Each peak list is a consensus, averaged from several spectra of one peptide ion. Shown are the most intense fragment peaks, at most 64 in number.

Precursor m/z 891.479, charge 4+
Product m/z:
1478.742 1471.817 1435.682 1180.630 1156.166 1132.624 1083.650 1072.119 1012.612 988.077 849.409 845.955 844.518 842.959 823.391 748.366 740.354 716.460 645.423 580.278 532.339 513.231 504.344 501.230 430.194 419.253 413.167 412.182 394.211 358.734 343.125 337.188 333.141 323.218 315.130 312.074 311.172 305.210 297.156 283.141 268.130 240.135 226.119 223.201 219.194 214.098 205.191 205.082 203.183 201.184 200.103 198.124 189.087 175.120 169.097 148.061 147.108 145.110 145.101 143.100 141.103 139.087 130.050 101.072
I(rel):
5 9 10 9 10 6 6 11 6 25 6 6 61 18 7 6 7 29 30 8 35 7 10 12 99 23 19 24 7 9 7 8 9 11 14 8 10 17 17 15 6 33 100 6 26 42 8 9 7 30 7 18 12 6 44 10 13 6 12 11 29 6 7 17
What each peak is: 148.061 y1 +E | 205.082 y2 +G | 333.141 y3 +Q | 430.194 y4 +P | 501.230 y5 +A | 740.354 y8 +PAA | 419.253 b1 +[iTRAQ8plex]-N | 532.339 b2 +L | 645.423 b3 +L | 716.460 b4 +A | 844.518 b5 +Q | 1012.612 b7 +PA | 1083.650 b8 +A | 1471.817 b12 | 988.077 b14 2+ +AK[iTRAQ8plex] | 1072.119 b16 2+ +PA | 1156.166 b18 2+ +PA | 130.050 y1-H2O | 315.130 y3-H2O | 412.182 y4-H2O | 413.167 y4-NH3 | 823.391 y9-H2O | 504.344 a2 | 141.103 int(PA-CO) | 169.097 int(PA) | 198.124 int(QP-CO) | 200.103 int(AQ) | 226.119 int(QP) | 240.135 int(PAA) | 283.141 int(PQG) | 297.156 int(AQP) | 311.172 int(PAAA) | 337.188 int(PAPA) | 394.211 int(PAPQ) | 513.231 int(PQADT) | 580.278 int(PAPQAD) | 101.072 imm Q | 305.210 tag ion
Leading candidate: [iTRAQ8plex]-NLLAQPAAGTTEAK[iTRAQ8plex]PAPAPQADTPAAAPQGE
Probability correct: 99%
Theoretical neutral mass: 3561.8888 Da; Share of listed intensity explained: 74%; Bond coverage: 17 of 30; Protein match: Protein HemX (hemX, P09127); Protein's organism: Escherichia coli

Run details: Sampled organism(s): Escherichia coli. Method used for fragmentation: HCD.